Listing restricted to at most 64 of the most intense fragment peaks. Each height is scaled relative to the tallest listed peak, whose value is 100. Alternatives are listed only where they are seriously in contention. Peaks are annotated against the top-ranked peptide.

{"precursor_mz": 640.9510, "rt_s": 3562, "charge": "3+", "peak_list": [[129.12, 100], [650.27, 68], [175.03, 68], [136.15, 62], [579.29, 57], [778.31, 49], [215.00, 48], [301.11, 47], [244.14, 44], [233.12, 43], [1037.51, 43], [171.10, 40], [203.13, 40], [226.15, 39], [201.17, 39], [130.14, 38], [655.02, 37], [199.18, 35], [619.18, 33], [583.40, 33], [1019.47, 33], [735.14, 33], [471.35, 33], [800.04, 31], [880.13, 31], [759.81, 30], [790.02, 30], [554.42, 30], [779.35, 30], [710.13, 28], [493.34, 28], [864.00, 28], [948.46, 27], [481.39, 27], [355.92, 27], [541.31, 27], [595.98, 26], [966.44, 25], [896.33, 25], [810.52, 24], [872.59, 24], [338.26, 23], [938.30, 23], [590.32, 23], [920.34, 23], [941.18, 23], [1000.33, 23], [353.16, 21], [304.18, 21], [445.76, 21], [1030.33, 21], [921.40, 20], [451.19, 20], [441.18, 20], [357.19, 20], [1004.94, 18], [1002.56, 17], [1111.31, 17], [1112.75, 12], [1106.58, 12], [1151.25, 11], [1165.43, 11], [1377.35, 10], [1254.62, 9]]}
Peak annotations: 175.03 (y1) | 304.18 (y2) | 579.29 (y4) | 650.27 (y5) | 778.31 (y6) | 948.46 (y8) | 1019.47 (y9) | 301.11 (b3) | 1030.33 (b10) | 779.35 (y6 iso1)
Suggested sequence: NGEPEEDMAGLQAFQER (98%)
Modified residues: none
Molecular formula: C79H121N23O31S
Calculated mass: 1919.8320 Da
Cleavages seen: 9 of 16
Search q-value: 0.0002
Protein match: Nuclear pore complex protein Nup155 (nup155.L, Q7ZWL0)
Protein positions: 949-965
Neutral mass: 1919.831 Da
Residues whose order the peaks leave open: N1-E3, P4-M8, F14-Q15

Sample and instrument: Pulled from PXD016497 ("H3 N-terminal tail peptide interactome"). Sample organism: Xenopus laevis. Conditions of this sample: material: egg extract; extract: biotinylated H3.3 N-terminal tail peptide pull-down, streptavidin beads. Protease: trypsin. For these measurements the instrument was Orbitrap Fusion and fragmentation was done by HCD. Fragment m/z values are accurate only to about 0.5.